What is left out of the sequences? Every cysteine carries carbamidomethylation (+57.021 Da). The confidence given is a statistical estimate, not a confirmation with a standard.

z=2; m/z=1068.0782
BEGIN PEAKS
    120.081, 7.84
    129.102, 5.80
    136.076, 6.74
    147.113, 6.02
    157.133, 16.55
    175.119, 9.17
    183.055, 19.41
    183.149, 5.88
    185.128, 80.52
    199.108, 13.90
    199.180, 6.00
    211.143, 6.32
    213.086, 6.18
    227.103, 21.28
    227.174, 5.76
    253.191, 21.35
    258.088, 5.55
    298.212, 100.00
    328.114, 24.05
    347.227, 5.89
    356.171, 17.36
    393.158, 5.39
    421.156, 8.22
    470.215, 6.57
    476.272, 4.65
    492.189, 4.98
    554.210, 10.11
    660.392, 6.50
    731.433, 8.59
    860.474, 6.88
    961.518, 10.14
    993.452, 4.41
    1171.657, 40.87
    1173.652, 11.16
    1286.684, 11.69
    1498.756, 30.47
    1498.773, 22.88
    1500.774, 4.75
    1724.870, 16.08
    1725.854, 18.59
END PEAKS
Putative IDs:
1. ALLLPEPDDPLTEAALESLK | 99%
Modified residues: none
Elemental formula: C96H159N21O33
Calculated monoisotopic mass: 2134.1409 Da
Mass error: +0.4 ppm
Explained intensity: 75%
Backbone bonds with an ion: 13 of 19
Order not shown by the fragments: A1-L2, P5-E6, P7-D8, P10-L11, A15-L16, S18-L19
What each peak is: b3 298.212; b2 185.128; y11 1171.657; y14 1498.756; int. PDD 328.114; int. PE 227.103; y16+i 1725.854; a2 157.133; y16 1724.870; int. PE-CO 199.108; y12 1286.684; y9 961.518; int. PEPDD 554.210; y7 731.433; y8 860.474; y6 660.392; int. LP 211.143; int. PD 213.086; y1 147.113; int. LL-CO 199.180; y3 347.227; int. LP-CO 183.149; y1-H2O 129.102; int. LL 227.174; y4 476.272

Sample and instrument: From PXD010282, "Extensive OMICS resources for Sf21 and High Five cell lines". The study covers Spodoptera frugiperda and Trichoplusia ni. Sample conditions: strain: Sf21; material: cells; extract: tryptic peptides, high pH reversed-phase prefractionated; method: MaxQuant Andromeda peak list, HCD FTMS. The protein sample was treated with trypsin for digestion. Where isotope peaks gave a fragment's charge, it was converted to its singly charged m/z.